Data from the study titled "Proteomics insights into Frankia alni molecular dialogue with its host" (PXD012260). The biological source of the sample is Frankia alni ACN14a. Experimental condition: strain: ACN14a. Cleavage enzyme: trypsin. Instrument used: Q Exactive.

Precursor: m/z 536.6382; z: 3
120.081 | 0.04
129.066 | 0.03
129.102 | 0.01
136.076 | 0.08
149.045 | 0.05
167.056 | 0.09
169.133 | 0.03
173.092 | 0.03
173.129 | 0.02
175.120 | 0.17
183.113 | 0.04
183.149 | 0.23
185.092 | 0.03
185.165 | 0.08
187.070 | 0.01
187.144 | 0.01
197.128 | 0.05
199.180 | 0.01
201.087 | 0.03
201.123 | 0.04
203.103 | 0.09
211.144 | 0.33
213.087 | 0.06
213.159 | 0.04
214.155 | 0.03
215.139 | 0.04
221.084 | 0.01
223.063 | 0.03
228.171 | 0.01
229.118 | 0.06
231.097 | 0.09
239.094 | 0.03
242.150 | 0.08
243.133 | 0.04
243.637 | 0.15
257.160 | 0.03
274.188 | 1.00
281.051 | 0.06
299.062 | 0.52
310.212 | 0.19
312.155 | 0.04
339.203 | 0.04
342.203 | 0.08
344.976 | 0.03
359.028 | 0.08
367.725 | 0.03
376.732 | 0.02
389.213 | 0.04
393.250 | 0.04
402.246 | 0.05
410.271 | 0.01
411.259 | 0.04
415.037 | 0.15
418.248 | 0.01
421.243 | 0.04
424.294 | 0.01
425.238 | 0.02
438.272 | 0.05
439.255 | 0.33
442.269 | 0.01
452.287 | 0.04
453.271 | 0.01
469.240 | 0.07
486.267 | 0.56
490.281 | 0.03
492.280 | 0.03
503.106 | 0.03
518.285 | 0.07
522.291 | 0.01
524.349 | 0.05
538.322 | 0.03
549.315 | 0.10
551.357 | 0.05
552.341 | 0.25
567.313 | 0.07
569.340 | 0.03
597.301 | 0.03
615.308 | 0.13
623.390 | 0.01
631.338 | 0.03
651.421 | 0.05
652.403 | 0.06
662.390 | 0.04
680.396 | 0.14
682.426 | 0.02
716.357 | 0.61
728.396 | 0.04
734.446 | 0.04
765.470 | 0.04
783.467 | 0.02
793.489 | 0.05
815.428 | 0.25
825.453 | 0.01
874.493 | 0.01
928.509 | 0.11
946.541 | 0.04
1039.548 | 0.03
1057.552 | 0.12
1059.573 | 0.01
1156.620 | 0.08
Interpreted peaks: y1+ 175.12; y2+ 274.19; y3+ 389.21; y4+ 486.27; y4++ 243.64; y5+ 615.31; y6+ 716.36; y7+ 815.43; y8+ 928.51; y9+ 1057.55; y10+ 1156.62; b2+ 129.07; b3+ 242.15; b4+ 339.20; b5+ 452.29; b6+ 551.36; b7+ 680.40; b8+ 793.49; y2-NH3+ 257.16; y4-NH3+ 469.24; y5-H2O+ 597.30; y9-H2O+ 1039.55; b7-H2O+ 662.39; a3+ 214.16; a5+ 424.29; a7+ 652.40; internal-VT-CO 173.13; internal-VT-H2O 183.11; internal-IP-CO 183.15; internal-PD-CO 185.09; internal-LV-CO 185.17; internal-VT 201.12; internal-TE-CO 203.10; internal-IP 211.14; internal-PD 213.09; internal-LV 213.16; internal-EI-CO 215.14; internal-VE 229.12; internal-TE 231.10; internal-EI 243.13; internal-PLV 310.21; internal-PDV 312.16; internal-LVE 342.20; internal-PLVE 439.26; internal-PLVEI 552.34
Proposed sequence: AGIPLVEIVTEPDVR 99%
Modified residues: none; Monoisotopic mass: 1606.8930 Da; Error: -0.2 ppm; Matched intensity: 71%; Bond coverage: 13 of 14; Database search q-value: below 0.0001; Protein: Aspartyl/glutamyl-tRNA(Asn/Gln) amidotransferase subunit B (gatB, Q0RDI4); Location: 170-184; Protein's organism: Frankia alni; Precursor neutral mass: 1606.893 Da; Order taken from the database: A1-G2